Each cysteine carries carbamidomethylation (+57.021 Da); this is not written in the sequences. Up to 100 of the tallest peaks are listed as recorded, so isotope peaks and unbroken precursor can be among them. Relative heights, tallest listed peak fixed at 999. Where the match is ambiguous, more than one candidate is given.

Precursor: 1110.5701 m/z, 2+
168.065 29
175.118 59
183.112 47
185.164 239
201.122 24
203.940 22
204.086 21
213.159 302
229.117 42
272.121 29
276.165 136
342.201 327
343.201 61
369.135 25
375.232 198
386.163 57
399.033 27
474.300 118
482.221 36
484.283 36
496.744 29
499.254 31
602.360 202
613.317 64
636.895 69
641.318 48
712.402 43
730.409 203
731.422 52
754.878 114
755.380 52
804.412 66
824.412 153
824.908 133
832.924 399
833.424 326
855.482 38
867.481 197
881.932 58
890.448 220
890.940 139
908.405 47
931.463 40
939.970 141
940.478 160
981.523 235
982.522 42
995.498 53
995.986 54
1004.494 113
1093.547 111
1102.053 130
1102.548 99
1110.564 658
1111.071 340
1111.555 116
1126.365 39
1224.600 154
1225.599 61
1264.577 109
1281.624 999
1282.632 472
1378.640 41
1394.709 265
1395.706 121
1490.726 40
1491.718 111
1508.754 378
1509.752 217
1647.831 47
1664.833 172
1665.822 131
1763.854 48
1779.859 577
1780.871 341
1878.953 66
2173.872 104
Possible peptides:
- IVEVN[Deamidated]GVNIGNENHQQVVTR [0.99]
Monoisotopic mass: 2219.1295 Da
Precursor mass error: -1.7 ppm
Stretches of unproven order: I1-V2, N11-E12
Peak labels:
y1 175.118
internal VT-H2O 183.112
a2 185.164
internal VT 201.122
b2 213.159
internal VE 229.117
internal VN[Deamidated]G 272.121
y2 276.165
b3 342.201
b3 iso1 343.201
y3 375.232
internal N[Deamidated]GVN 386.163
y4 474.300
y5 602.360
b6 613.317
y11²⁺ 641.318
y6-H2O 712.402
y6 730.409
y13²⁺ 754.878
y13²⁺ iso1 755.380
y14²⁺ 804.412
y15-NH3²⁺ 824.412
y15-NH3²⁺ iso1 824.908
y15²⁺ 832.924
y15²⁺ iso1 833.424
y7 867.481
y16-NH3²⁺ 881.932
y16²⁺ 890.448
y17-NH3²⁺ 931.463
y17²⁺ 939.970
y17²⁺ iso1 940.478
y8 981.523
y8 iso1 982.522
y18-H2O²⁺ 995.498
y18-NH3²⁺ 995.986
y18²⁺ 1004.494
b11-NH3 1093.547
p-NH3²⁺ 1102.053
p-NH3²⁺ iso1 1102.548
p²⁺ 1110.564
p²⁺ iso1 1111.071
y10 1224.600
y10 iso1 1225.599
y11 1281.624
y11 iso1 1282.632
y12 1394.709
y12 iso1 1395.706
b14 1490.726
y13-NH3 1491.718
y13 1508.754
y13 iso1 1509.752
y15-NH3 1647.831
y15 1664.833
y16 1779.859
y16 iso1 1780.871
y17 1878.953

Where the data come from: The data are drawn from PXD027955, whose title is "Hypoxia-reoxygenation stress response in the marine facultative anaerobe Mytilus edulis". In terms of species, the sample is from Mytilus edulis. Sample details: material: digestive gland mitochondria; extract: phosphoprotein enrichment; treatment: normoxic control. The peptides come from proteins digested with trypsin. Acquisition was done on Q Exactive.